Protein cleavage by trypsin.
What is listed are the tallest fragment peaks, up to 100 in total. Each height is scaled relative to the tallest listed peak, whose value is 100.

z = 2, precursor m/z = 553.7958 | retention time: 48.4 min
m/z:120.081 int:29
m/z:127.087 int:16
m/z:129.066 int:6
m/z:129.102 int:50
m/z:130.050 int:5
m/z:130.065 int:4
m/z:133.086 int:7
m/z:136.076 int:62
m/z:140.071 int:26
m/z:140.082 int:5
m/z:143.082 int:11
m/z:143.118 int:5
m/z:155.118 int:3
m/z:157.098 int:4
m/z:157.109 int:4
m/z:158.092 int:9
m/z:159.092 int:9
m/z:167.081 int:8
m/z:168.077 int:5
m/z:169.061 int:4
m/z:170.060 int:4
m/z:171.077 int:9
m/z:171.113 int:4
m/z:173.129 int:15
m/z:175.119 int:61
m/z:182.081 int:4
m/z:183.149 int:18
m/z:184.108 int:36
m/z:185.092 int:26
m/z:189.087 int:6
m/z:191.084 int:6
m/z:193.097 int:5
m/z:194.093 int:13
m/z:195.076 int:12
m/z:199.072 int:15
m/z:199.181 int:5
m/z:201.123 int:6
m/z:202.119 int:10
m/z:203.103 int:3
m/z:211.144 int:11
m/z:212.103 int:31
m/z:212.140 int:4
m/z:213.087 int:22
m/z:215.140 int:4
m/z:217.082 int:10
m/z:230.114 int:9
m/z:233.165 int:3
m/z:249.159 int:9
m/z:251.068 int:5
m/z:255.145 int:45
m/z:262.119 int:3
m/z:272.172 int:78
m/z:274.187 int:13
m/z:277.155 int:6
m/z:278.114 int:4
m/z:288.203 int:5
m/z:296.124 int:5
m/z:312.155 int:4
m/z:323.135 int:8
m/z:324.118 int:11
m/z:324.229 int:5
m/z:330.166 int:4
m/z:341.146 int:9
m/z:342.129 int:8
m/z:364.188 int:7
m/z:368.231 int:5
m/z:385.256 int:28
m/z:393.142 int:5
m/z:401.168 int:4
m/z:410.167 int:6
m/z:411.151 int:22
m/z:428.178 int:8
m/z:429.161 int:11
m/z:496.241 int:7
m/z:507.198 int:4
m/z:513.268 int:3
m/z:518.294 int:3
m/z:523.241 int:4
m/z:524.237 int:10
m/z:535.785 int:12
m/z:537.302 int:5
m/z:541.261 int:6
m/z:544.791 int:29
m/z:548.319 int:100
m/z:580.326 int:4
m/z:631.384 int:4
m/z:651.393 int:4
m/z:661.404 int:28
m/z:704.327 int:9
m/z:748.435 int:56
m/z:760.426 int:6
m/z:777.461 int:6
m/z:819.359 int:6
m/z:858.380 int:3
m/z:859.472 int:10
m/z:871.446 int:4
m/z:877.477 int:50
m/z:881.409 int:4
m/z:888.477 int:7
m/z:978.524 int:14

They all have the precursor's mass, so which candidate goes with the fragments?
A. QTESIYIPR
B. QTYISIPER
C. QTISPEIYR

A, which is QTESIYIPR.

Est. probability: 0.99
Fragment ions: 136.076 (imm. Y) | 157.109 (y1-H2O) | 158.092 (y1-NH3) | 173.129 (int SI-CO) | 175.119 (y1) | 183.149 (int IP-CO) | 189.087 (int ES-CO) | 199.072 (int ES-H2O) | 201.123 (int SI) | 202.119 (a2) | 211.144 (int IP) | 212.103 (b2-H2O) | 213.087 (b2-NH3) | 217.082 (int ES) | 230.114 (b2) | 249.159 (int IY-CO) | 255.145 (y2-NH3) | 272.172 (y2) | 277.155 (int IY) | 312.155 (int ESI-H2O) | 330.166 (int ESI) | 341.146 (b3-H2O) | 342.129 (b3-NH3) | 364.188 (int SIY) | 368.231 (y3-NH3) | 385.256 (y3) | 428.178 (b4-H2O) | 429.161 (b4-NH3) | 541.261 (b5-H2O) | 544.791 (precursor-H2O++) | 548.319 (y4) | 661.404 (y5) | 704.327 (b6-H2O) | 748.435 (y6) | 859.472 (y7-H2O) | 877.477 (y7) | 978.524 (y8)